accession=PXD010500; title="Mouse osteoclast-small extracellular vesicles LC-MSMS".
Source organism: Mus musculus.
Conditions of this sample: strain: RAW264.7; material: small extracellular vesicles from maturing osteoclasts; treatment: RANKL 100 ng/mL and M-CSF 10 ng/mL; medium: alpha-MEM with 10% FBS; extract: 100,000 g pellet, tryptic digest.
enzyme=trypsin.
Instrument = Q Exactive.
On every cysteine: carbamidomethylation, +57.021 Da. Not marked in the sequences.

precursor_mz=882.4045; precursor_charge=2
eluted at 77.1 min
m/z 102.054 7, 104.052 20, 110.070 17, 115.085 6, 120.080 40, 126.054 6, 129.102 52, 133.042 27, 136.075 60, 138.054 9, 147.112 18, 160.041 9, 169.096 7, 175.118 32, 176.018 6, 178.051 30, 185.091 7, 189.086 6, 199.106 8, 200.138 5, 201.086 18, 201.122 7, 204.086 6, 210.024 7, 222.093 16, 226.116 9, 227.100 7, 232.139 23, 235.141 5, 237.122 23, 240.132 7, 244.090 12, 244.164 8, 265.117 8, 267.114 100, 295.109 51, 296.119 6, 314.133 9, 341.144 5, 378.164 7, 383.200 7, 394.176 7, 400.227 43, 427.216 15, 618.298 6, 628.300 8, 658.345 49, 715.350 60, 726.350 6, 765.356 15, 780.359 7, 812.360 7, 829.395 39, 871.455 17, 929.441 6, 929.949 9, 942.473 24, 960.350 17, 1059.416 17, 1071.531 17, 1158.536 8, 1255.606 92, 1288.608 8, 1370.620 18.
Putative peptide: MYVDPSEINPSMPQR
Reliability: firm, 99%
Modifications: none; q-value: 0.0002; Source protein: 1-phosphatidylinositol 4,5-bisphosphate phosphodiesterase gamma-2 (Plcg2, Q8CIH5); Position in protein: 758-772; Taxon: Mus musculus; Order not fixed by the main ion series: M1-Y2, S6-E7, S11-M12, P13-Q14
Peak assignments:
- a(2), 267.11
- y(11), 1255.61
- y(6), 715.35
- Y immonium, 136.08
- b(2), 295.11
- y(3), 400.23
- y(7), 829.40
- y(1), 175.12
- y(8), 942.47
- M immonium, 104.05
- y(12), 1370.62
- internal PSEI, 427.22
- internal PSE, 314.13
- internal PQ, 226.12
- y(10), 1158.54
- y(11)^2, 628.30
- b(3), 394.18
- y(3)-NH3, 383.20
- internal PS, 185.09
- E immonium, 102.05
- internal YVD, 378.16
- y(7)-NH3, 812.36
- internal PSE-H2O, 296.12
- y(5), 618.30
- y(13)-H2O^2, 726.35